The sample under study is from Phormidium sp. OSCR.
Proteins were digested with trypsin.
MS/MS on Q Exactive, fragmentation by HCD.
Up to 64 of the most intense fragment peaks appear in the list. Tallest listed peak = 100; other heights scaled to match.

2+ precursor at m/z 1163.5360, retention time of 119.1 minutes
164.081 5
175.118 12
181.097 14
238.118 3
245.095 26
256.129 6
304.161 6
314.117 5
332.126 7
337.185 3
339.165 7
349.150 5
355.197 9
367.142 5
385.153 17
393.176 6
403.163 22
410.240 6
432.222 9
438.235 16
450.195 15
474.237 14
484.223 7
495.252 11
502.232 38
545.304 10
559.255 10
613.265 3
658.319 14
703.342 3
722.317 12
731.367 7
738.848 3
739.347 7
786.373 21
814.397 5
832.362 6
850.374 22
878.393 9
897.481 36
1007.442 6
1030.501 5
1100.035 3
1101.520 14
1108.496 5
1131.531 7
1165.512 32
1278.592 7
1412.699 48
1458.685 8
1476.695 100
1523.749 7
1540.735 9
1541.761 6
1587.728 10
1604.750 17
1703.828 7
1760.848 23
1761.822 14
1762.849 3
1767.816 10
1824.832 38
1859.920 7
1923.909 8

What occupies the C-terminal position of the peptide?
Arginine (R)

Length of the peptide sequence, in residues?
A total of 21 residues.

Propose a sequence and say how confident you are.
M[+15.9949]PSAVGYQPTLGTEM[+15.9949]GELQER, 0.99

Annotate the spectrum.
1476.70 y13
1412.70 y13-CH4SO
502.23 b5
1824.83 y16
1165.51 y10
245.10 b2
1760.85 y16-CH4SO
403.16 b4
850.37 b8
786.37 b8-CH4SO
385.15 b4-H2O
1604.75 y14
438.24 b5-CH4SO
474.24 a5
658.32 b7-CH4SO
1101.52 y10-CH4SO
181.10 b2-CH4SO
722.32 b7
175.12 y1
495.25 b6-CH4SO
559.26 b6
1587.73 y14-NH3
1767.82 y15
545.30 y4
878.39 y7
432.22 y3
355.20 PSAV internal
1923.91 y17
1458.69 y13-H2O
1131.53 p-CH4SO^2+
731.37 y6
1703.83 y15-CH4SO
1278.59 y11
484.22 b5-H2O
332.13 b3
339.17 b4-CH4SO
304.16 y2
256.13 PSA internal
832.36 b8-H2O
1007.44 y8
349.15 GYQ internal
1108.50 y9
314.12 b3-H2O
814.40 y7-CH4SO
238.12 PSA-H2O internal
738.85 y13^2+